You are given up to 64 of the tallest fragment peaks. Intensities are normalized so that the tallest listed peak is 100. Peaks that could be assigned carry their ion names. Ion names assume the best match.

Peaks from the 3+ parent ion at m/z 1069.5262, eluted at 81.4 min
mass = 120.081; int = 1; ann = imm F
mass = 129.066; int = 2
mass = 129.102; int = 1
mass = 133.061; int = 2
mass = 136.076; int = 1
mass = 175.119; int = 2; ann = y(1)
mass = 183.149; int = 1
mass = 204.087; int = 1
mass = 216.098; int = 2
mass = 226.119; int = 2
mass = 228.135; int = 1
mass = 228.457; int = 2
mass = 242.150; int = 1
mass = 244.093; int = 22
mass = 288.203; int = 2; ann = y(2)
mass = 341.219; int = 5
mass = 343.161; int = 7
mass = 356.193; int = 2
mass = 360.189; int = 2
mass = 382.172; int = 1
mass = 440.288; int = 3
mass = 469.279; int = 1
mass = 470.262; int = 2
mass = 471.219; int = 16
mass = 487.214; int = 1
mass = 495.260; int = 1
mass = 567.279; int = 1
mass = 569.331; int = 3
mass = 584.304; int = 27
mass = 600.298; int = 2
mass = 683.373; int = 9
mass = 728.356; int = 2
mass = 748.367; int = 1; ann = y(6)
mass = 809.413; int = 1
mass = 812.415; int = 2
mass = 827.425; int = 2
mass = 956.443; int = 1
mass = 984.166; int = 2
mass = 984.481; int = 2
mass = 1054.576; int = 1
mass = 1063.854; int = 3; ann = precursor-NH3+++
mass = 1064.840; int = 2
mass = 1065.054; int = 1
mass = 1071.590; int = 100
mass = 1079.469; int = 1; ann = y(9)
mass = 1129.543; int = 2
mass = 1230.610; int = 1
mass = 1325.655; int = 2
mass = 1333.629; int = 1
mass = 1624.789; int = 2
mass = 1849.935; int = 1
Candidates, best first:
1. QEKRPLFLAPDFDRWLDESDAEMELR (0.60)
2. something else (0.40)
Precursor neutral mass: 3205.557 Da

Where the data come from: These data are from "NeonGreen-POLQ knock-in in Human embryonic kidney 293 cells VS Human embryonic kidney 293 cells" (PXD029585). Organism(s): Homo sapiens. Recorded for this sample: strain: HEK-293T; material: nuclear extract; extract: mNeonGreen-Trap immunoprecipitation. The protease used was trypsin. For these measurements the instrument was Orbitrap Exploris 480 and fragmentation was done by HCD.